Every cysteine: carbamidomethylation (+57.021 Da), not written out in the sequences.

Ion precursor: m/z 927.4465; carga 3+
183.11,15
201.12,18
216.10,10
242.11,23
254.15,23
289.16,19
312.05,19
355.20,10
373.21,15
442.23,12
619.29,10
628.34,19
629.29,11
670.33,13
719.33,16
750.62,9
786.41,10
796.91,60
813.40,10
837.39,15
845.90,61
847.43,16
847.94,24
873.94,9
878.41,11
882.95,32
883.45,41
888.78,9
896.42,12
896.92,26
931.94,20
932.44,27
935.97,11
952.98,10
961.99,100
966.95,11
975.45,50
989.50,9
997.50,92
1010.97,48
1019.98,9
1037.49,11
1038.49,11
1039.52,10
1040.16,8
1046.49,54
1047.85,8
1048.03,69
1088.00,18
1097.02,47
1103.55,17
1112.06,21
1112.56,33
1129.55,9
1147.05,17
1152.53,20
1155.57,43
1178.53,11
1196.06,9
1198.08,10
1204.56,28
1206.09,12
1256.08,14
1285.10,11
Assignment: LSATSQTAASATPGVAQS[Phospho]REGTPLENR
Match confidence: medium, 70%
Next best: LSATSQTAASATPGVAQSREGT[Phospho]PLENR, very low, 25%
Positional isomers that this scan does not fully resolve.
Labelled peaks (first sequence): {"289.16": "y2 +NR", "628.34": "y5 +PLE", "786.41": "y7 +GT", "719.33": "y12²⁺", "845.90": "y15²⁺ +PGV", "896.42": "y16²⁺ +T", "931.94": "y17²⁺ +A", "975.45": "y18²⁺ +S", "1010.97": "y19²⁺ +A", "1046.49": "y20²⁺ +A", "1097.02": "y21²⁺ +T", "1204.56": "y23²⁺ +SQ", "201.12": "b2 +LS", "373.21": "b4 +AT", "670.33": "y12-H3PO4²⁺", "796.91": "y15-H3PO4²⁺", "837.39": "y15-NH3²⁺", "847.43": "y16-H3PO4²⁺", "882.95": "y17-H3PO4²⁺", "966.95": "y18-NH3²⁺", "961.99": "y19-H3PO4²⁺", "997.50": "y20-H3PO4²⁺", "1037.49": "y20-H2O²⁺", "1048.03": "y21-H3PO4²⁺", "1088.00": "y21-H2O²⁺", "1112.06": "y22-H3PO4²⁺", "1152.53": "y22-NH3²⁺", "1155.57": "y23-H3PO4²⁺", "1196.06": "y23-NH3²⁺", "1206.09": "y24-H3PO4²⁺", "183.11": "b2-H2O", "254.15": "b3-H2O", "355.20": "b4-H2O", "442.23": "b5-H2O", "813.40": "b9-H2O", "216.10": "SQ internal", "847.94": "y16-H3PO4²⁺ iso1", "883.45": "y17-H3PO4²⁺ iso1", "932.44": "y17²⁺ iso1", "1112.56": "y22-H3PO4²⁺ iso1"}

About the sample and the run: The study covers Saccharomyces cerevisiae and Homo sapiens. Recorded for this sample: extract: phosphopeptides (Fe(III)-IMAC enrichment). Spectra were acquired on Orbitrap Fusion Lumos.